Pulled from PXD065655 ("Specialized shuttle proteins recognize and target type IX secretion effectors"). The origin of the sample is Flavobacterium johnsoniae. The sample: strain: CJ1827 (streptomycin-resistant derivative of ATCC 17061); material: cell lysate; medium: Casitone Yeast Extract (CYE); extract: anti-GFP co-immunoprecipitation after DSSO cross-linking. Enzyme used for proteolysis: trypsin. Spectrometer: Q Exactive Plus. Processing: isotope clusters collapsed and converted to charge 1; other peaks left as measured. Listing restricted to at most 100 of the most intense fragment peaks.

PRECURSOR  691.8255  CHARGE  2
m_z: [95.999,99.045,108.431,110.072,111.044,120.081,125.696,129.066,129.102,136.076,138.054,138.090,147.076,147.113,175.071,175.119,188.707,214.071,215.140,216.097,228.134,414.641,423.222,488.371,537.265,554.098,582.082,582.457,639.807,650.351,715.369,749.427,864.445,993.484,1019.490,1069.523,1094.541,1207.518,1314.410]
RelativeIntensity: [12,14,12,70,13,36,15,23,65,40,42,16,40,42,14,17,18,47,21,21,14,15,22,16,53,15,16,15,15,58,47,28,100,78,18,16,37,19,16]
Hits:
* SSNTEDVINFEK - 0.99
Mods: none
Chemical formula: C58H91N15O24
Calculated monoisotopic mass: 1381.6361 Da
Precursor error: +0.2 ppm
Explained intensity: 52%
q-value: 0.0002
Organism: Flavobacterium johnsoniae
Neutral mass: 1381.636 Da
Peak annotations: 147.11 = y1 | 423.22 = y3 | 537.27 = y4 | 650.35 = y5 | 749.43 = y6 | 864.45 = y7 | 993.48 = y8 | 1094.54 = y9 | 175.07 = b2 | 129.10 = y1-H2O | 147.08 = a2 | 216.10 = int NT | 228.13 = int IN | 120.08 = immonium F